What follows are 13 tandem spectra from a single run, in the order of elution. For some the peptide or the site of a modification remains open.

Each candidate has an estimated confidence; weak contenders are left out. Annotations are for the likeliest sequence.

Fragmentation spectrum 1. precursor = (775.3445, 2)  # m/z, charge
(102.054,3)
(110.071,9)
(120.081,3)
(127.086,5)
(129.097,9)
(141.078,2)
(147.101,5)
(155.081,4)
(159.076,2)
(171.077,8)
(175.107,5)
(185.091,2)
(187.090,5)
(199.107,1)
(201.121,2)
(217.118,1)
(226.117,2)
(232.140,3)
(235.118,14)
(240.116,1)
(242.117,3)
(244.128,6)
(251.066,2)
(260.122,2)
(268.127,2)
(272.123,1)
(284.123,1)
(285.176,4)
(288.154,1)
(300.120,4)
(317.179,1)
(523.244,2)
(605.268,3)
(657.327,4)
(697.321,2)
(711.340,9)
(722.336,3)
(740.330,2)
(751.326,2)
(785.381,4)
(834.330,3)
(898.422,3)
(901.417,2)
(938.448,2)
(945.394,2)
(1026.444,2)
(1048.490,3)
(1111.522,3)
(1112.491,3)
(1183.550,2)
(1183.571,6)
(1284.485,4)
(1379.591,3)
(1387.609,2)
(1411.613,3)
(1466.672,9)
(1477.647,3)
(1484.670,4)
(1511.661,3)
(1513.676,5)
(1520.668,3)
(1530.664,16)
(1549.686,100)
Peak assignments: 523.244 (y5); 1112.491 (y11); 1411.613 (y14); 235.118 (b2); 1026.444 (b10); 217.118 (y2-NH3); 317.179 (y3-CH4SO); 605.268 (y12-H2O 2+); 110.071 (immonium H); 120.081 (immonium F)
Top candidate: HPSDFGADAQAAM[Oxidation]SK at M+1
Probability correct: 35%

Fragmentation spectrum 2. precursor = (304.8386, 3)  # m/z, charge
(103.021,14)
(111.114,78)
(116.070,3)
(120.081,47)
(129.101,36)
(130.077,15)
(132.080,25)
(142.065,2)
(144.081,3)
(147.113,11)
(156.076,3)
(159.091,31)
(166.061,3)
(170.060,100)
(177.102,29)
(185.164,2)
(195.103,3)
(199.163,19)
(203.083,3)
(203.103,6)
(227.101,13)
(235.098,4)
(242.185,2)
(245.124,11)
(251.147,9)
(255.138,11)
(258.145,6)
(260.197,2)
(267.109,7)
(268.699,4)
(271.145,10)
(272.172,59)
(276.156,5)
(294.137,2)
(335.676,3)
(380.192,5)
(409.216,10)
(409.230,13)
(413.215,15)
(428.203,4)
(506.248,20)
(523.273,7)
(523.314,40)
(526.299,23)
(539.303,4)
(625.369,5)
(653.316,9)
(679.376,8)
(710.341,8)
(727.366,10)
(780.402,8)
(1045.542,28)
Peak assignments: 147.113 (y1); 413.215 (y3); 526.299 (y4); 258.145 (b2); 129.101 (y1-H2O); 255.138 (y4-NH3 2+)
Top candidate: KEQLEHK at M+1
Probability correct: 45%

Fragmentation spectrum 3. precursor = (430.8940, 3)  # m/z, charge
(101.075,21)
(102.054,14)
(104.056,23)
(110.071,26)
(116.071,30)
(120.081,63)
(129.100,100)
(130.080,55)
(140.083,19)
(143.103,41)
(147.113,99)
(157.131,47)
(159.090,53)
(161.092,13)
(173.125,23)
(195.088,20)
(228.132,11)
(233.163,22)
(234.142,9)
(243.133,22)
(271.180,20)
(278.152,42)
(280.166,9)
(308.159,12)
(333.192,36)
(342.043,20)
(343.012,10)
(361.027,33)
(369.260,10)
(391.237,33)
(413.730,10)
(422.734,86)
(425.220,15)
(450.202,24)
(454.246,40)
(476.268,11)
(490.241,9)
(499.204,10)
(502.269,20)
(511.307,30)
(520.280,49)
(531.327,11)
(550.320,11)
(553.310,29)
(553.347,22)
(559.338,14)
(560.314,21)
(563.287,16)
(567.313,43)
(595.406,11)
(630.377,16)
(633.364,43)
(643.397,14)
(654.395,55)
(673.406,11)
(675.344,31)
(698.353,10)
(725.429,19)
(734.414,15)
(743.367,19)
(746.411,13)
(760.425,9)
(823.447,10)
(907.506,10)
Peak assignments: no ion series assigned
Top candidate: not identified

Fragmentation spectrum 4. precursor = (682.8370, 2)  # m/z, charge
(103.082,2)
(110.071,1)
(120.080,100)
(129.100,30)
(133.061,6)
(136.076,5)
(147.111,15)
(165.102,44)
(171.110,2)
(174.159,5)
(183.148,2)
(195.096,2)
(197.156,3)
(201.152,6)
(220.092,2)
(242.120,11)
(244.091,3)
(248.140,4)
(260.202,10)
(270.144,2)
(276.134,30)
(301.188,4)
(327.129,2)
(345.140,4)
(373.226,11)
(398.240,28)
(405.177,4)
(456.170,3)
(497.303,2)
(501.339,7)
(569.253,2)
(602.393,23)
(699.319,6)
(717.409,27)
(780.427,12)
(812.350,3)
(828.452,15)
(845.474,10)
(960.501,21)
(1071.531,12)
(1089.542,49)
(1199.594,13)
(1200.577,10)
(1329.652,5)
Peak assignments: 147.111 (y1); 501.339 (y4); 602.393 (y5); 717.409 (y6); 845.474 (y7); 960.501 (y8); 1089.542 (y9); 276.134 (b2); 405.177 (b3); 828.452 (y7-NH3); 1071.531 (y9-H2O); 1199.594 (y10-H2O); 248.140 (a2); 244.091 (internal DQ); 327.129 (internal QN[Deamidated]T-H2O); 345.140 (internal QN[Deamidated]T); 120.080 (immonium F)
Top candidate: FQEDQN[Deamidated]TQLLK
Probability correct: 99%

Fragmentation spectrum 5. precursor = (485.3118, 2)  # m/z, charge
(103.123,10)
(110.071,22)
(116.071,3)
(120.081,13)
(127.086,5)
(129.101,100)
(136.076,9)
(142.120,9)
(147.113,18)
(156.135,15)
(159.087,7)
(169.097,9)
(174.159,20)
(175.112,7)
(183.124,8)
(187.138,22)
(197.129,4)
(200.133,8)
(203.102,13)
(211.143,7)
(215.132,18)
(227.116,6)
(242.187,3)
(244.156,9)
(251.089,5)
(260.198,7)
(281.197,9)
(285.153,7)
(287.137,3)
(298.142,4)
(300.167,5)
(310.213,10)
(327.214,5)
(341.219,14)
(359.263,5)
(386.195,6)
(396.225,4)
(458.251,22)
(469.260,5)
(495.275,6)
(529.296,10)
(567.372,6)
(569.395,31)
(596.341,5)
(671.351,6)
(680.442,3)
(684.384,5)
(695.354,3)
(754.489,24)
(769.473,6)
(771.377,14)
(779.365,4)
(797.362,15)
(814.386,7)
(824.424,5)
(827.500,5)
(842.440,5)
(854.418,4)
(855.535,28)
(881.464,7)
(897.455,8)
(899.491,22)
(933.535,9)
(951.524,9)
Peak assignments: 147.113 (y1); 260.198 (y2); 359.263 (y3); 569.395 (y5); 754.489 (y7); 855.535 (y8); 129.101 (y1-H2O); 242.187 (y2-H2O); 680.442 (y6-NH3); 197.129 (b2-H2O)
Top candidate: ITGQPLVLK at M+1
Probability correct: 99%

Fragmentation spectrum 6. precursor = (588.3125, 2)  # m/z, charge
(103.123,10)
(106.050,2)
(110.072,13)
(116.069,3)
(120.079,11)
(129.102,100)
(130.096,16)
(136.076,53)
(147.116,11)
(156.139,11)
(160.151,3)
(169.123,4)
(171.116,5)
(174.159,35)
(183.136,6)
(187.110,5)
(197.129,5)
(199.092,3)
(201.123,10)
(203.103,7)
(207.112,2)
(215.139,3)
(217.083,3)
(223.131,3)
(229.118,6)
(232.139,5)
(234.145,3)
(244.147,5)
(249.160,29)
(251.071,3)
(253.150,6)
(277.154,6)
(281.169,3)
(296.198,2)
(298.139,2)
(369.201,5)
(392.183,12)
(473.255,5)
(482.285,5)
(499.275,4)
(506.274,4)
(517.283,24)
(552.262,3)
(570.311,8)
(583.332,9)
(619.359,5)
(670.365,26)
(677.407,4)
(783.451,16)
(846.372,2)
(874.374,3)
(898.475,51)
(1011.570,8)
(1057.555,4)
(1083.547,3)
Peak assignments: 232.139 (y2); 369.201 (y3); 482.285 (y4); 583.332 (y5); 670.365 (y6); 783.451 (y7); 898.475 (y8); 1011.570 (y9); 277.154 (b2); 392.183 (b3); 249.160 (a2); 197.129 (internal TL-H2O); 201.123 (internal LS); 215.139 (internal TL); 229.118 (internal LD); 110.072 (immonium H); 136.076 (immonium Y)
Top candidate: YLDLSTLHGR at M+1
Probability correct: 90%

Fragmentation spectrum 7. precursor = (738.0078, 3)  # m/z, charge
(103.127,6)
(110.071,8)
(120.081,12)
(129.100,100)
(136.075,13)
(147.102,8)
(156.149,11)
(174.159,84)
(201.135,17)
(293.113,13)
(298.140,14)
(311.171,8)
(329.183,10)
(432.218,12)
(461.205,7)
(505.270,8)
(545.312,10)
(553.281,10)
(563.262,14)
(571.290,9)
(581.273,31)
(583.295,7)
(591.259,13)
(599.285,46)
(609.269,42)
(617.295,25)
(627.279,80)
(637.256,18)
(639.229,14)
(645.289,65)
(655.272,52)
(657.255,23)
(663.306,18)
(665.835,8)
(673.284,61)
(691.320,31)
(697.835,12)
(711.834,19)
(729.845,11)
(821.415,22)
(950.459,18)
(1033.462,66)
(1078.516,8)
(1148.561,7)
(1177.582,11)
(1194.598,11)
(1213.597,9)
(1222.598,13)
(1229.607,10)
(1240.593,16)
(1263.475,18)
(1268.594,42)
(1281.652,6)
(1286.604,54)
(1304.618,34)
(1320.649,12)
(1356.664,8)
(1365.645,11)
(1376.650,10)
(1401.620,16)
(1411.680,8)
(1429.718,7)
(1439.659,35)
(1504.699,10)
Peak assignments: 432.218 (y3); 545.312 (y4); 821.415 (y6); 950.459 (y7); 1078.516 (y8); 1504.699 (y12); 293.113 (b2); 120.081 (immonium F); 136.075 (immonium Y)
Top candidate: YEVESVPAEEQEEFIQER at M+1
Probability correct: 90%

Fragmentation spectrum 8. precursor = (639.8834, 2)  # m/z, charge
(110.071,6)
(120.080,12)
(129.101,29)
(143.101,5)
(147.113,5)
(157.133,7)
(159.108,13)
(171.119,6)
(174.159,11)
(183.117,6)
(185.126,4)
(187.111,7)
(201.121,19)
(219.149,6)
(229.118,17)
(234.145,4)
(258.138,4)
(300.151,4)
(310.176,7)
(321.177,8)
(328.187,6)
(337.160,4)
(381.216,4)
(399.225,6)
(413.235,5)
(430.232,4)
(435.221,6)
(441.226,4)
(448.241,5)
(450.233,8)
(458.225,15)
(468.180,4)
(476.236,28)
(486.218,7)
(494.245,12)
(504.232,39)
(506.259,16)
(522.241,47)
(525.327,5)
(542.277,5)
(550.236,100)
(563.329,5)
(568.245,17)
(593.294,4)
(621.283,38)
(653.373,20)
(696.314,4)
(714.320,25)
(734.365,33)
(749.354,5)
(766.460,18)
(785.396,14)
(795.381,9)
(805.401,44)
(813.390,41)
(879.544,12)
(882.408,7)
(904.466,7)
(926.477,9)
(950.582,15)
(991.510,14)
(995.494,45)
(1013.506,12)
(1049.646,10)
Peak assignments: 147.113 (y1); 653.373 (y7); 766.460 (y8); 879.544 (y9); 950.582 (y10); 1049.646 (y11); 525.327 (y11 2+); 229.118 (b2); 328.187 (b3); 399.225 (b4); 129.101 (y1-H2O); 310.176 (b3-H2O); 381.216 (b4-H2O); 201.121 (a2); 110.071 (immonium H)
Top candidate: EVVALLGAHALGK at M+1
Probability correct: 99%

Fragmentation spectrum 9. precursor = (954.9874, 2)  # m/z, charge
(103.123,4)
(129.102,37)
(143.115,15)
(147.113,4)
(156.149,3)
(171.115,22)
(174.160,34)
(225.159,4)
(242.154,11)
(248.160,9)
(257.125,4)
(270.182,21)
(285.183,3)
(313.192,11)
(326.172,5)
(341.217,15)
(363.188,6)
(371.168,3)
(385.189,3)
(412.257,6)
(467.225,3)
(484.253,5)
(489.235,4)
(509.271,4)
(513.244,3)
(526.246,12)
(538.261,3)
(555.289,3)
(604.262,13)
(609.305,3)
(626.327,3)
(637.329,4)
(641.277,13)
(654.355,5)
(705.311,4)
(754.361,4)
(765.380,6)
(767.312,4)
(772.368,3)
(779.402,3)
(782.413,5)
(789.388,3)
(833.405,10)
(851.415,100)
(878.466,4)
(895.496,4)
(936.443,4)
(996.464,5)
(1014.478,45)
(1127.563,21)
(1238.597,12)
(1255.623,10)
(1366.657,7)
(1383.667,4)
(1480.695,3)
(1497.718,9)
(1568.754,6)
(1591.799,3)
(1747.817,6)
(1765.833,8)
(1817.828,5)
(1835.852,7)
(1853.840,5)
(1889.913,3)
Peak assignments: 147.113 (y1); 248.160 (y2); 363.188 (y3); 526.246 (y4); 641.277 (y5); 754.361 (y6); 851.415 (y7); 1014.478 (y8); 1127.563 (y9); 1255.623 (y10); 1383.667 (y11); 1497.718 (y12); 1568.754 (y13); 171.115 (b2); 270.182 (b3); 341.217 (b4); 412.257 (b5); 654.355 (b7); 782.413 (b8); 895.496 (b9); 129.102 (y1-H2O); 833.405 (y7-H2O); 996.464 (y8-H2O); 1238.597 (y10-NH3); 1366.657 (y11-NH3); 1480.695 (y12-NH3); 509.271 (b6-NH3); 637.329 (b7-NH3); 765.380 (b8-NH3); 878.466 (b9-NH3); 143.115 (a2); 257.125 (internal QQ); 326.172 (internal PLD); 371.168 (internal NQQ); 484.253 (internal NQQL); 489.235 (internal YPLD); 604.262 (internal PLDYD); 705.311 (internal PLDYDT)
Top candidate: AVVAANQQLYPLDYDTK
Probability correct: 99%

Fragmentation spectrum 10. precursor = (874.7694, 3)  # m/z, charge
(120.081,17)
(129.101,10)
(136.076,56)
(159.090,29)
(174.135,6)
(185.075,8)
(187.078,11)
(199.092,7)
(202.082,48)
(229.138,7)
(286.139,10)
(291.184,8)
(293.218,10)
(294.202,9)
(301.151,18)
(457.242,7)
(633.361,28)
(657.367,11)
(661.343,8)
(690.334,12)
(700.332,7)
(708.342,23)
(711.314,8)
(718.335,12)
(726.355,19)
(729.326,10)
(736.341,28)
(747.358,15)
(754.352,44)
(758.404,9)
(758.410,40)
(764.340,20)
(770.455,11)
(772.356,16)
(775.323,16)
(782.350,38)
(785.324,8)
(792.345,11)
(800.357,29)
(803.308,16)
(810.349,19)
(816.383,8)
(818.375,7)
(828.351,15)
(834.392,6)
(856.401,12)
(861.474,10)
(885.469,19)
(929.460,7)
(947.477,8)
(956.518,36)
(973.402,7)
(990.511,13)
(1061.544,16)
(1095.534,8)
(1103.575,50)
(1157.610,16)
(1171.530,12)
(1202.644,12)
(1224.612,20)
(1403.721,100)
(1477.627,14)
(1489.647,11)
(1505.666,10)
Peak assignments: 633.361 (y5); 861.474 (y7); 990.511 (y8); 1061.544 (y9); 1224.612 (y10); 286.139 (b3); 856.401 (b9); 129.101 (y1-H2O); 120.081 (immonium F); 136.076 (immonium Y)
Top candidate: GEVIAEAGEGEEIIYAELDPEFIK at M+1
Probability correct: 90%

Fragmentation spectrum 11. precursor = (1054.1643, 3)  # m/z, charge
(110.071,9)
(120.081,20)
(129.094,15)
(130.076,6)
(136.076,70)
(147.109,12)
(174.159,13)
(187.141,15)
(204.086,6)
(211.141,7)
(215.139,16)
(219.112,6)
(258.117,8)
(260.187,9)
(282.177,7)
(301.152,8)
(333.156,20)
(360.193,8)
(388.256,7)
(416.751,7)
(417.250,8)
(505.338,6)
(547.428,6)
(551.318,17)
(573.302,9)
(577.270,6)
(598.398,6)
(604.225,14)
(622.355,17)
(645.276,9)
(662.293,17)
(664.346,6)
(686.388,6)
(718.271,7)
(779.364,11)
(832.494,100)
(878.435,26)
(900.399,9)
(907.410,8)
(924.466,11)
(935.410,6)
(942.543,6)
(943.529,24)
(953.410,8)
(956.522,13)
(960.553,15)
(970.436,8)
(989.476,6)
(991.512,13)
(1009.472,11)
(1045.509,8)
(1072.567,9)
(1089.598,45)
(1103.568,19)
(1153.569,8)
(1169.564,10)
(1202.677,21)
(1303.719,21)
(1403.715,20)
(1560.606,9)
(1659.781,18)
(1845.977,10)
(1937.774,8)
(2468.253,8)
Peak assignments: 388.256 (y3); 551.318 (y4); 622.355 (y5); 832.494 (y7); 416.751 (y7 2+); 960.553 (y8); 1089.598 (y9); 1202.677 (y10); 1303.719 (y11); 943.529 (y8-NH3); 1072.567 (y9-NH3); 1153.569 (y19-H2O 2+); 215.139 (internal LT); 573.302 (internal PLAYQ); 686.388 (internal PLAYQL); 120.081 (immonium F); 136.076 (immonium Y); 417.250 (y7 2+ isotope)
Top candidate: VCANLGDYYN[Deamidated]ECFSYLTIEQPLAYQLK at M+1
Probability correct: 35%
Other contenders: VCAN[Deamidated]LGDYYNECFSYLTIEQPLAYQLK at M+1 - 30%; VCANLGDYYNECFSYLTIEQPLAYQLK at M+2 - 25%

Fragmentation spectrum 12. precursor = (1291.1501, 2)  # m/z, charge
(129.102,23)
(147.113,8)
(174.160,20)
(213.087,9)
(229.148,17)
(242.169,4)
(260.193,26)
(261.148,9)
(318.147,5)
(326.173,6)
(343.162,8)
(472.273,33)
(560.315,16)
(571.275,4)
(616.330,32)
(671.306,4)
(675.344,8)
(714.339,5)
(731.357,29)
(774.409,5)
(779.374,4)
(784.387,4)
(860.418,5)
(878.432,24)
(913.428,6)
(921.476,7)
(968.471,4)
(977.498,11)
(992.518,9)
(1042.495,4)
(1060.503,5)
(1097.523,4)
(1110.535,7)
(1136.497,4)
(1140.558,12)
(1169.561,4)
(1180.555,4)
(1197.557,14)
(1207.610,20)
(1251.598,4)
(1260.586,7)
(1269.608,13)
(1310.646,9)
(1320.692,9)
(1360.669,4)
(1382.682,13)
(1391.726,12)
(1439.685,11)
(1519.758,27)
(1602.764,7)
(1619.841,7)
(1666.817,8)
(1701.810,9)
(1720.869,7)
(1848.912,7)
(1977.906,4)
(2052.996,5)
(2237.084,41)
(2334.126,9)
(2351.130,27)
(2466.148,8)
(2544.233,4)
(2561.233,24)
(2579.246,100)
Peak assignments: 560.315 (y5); 675.344 (y6); 774.409 (y7); 921.476 (y8); 992.518 (y9); 1207.610 (y11); 1320.692 (y12); 1391.726 (y13); 1619.841 (y15); 1720.869 (y16); 318.147 (b3); 860.418 (b8); 714.339 (b7-H2O)
Top candidate: M[Oxidation]LGLTEAQTVEALSQAFVDGQSLR at M+1
Probability correct: 99%

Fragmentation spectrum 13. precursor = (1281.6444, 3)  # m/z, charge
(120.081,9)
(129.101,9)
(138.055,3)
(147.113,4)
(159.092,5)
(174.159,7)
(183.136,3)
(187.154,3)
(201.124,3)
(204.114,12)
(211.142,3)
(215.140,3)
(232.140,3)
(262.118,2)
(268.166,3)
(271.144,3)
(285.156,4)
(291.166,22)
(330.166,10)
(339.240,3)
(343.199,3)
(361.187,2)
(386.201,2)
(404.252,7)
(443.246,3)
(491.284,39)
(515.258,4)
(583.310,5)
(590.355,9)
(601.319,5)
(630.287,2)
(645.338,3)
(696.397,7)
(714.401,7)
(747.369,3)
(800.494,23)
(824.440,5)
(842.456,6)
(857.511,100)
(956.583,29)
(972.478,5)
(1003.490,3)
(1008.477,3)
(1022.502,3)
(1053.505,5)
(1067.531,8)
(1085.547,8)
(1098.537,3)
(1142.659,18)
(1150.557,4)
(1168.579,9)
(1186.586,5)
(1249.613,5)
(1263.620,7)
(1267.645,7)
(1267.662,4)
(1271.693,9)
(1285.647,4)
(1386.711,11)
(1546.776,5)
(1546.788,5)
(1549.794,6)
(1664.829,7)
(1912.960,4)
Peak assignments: 147.113 (y1); 291.166 (y3); 404.252 (y4); 491.284 (y5); 590.355 (y6); 800.494 (y8); 857.511 (y9); 956.583 (y10); 1142.659 (y11); 1271.693 (y12); 1386.711 (y13); 1549.794 (y14); 1664.829 (y15); 1912.960 (y17); 215.140 (b2); 330.166 (b3); 443.246 (b4); 601.319 (b6); 714.401 (b7); 842.456 (b8); 1085.547 (b11); 1186.586 (b12); 1285.647 (b13); 1546.776 (b15); 129.101 (y1-H2O); 583.310 (b6-H2O); 696.397 (b7-H2O); 824.440 (b8-H2O); 1067.531 (b11-H2O); 1168.579 (b12-H2O); 1267.645 (b13-H2O); 201.124 (internal TV); 211.142 (internal PL); 262.118 (internal NF); 268.166 (internal GPL); 285.156 (internal VGQ); 361.187 (internal VNF); 386.201 (internal ATVN); 120.081 (immonium F); 159.092 (immonium W)
Top candidate: TLDLTGLQDGATVNFVGQVTFDYDEWVGPLVSISGK at M+1
Probability correct: 98%

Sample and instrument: The protein sample was treated with trypsin for digestion.